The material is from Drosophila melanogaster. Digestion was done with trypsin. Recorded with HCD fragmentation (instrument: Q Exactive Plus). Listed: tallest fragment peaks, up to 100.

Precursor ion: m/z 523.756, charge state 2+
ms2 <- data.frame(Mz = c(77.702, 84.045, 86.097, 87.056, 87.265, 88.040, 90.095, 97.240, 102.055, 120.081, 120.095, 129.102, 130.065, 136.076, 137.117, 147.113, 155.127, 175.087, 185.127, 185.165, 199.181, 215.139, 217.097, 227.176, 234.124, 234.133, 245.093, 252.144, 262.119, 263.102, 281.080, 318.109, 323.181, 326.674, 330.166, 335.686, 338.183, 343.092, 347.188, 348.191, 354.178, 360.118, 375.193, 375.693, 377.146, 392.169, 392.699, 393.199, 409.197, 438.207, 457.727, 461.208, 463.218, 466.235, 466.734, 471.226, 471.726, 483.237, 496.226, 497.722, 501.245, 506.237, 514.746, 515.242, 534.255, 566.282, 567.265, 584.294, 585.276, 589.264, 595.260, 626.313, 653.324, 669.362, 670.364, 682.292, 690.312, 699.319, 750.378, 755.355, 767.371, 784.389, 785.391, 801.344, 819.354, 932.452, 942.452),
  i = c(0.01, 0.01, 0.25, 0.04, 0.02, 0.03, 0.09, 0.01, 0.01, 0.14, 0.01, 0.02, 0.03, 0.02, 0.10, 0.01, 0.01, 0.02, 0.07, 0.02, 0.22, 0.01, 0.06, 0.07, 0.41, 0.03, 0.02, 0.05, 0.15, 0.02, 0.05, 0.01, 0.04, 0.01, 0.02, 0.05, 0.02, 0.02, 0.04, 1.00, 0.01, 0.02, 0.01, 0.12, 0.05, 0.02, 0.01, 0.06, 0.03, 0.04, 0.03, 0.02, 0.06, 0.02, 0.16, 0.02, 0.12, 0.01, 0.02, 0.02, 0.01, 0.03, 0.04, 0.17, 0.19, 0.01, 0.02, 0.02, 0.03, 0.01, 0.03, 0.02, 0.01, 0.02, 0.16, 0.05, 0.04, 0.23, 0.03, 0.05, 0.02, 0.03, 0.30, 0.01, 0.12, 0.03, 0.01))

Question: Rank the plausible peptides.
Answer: NFDK(+8.01)ADYR(+10.01)
Probability: 0.99

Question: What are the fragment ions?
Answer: 185.13 y1 | 348.19 y2 | 463.22 y3 | 534.26 y4 | 670.36 y5 | 335.69 y5²⁺ | 785.39 y6 | 393.20 y6²⁺ | 932.45 y7 | 466.73 y7²⁺ | 262.12 b2 | 377.15 b3 | 584.29 b5 | 699.32 b6 | 457.73 y7-H2O²⁺ | 245.09 b2-NH3 | 360.12 b3-NH3 | 496.23 b4-NH3 | 566.28 b5-H2O | 567.27 b5-NH3 | 682.29 b6-NH3 | 87.06 a1 | 234.12 a2 | 514.75 parent-H2O²⁺ | 515.24 parent-NH3²⁺ | 252.14 internal-DK(+8.01) | 263.10 internal-FD | 323.18 internal-DK(+8.01)A | 438.21 internal-DK(+8.01)AD | 88.04 imm(D) | 120.08 imm(F) | 136.08 imm(Y)